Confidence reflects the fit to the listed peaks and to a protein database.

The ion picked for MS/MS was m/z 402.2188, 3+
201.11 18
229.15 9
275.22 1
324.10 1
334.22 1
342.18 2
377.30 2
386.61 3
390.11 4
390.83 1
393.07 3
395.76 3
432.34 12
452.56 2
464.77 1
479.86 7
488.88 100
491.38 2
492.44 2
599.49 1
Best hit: DIITDEDKKK
Conf.: 90%
Modifications: none
Formula: C51H89N13O20
Theoretical neutral mass: 1203.6347 Da
Precursor mass error: -0.1 ppm
Share of listed intensity explained: 83%
Protein match: 3-hydroxy-3-methylglutaryl coenzyme A synthase (mvaS, A0A0H3KAI2)
Neutral mass: 1203.635 Da
Peak assignments: 488.88 y_8^2 | 201.11 a_2 | 432.34 y_7^2 | 229.15 b_2 | 479.86 y_8-18^2

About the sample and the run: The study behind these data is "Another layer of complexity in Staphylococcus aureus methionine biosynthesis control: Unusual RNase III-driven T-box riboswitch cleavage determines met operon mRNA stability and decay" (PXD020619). Organism of origin: Staphylococcus aureus subsp. aureus str. Newman. Recorded for this sample: strain: Newman; material: cells; medium: chemically defined medium without methionine; treatment: methionine addition after methionine deprivation; dose: 10 mM methionine. Proteins were proteolysed with trypsin. Fragment masses are of low resolution, good to about 0.5 m/z.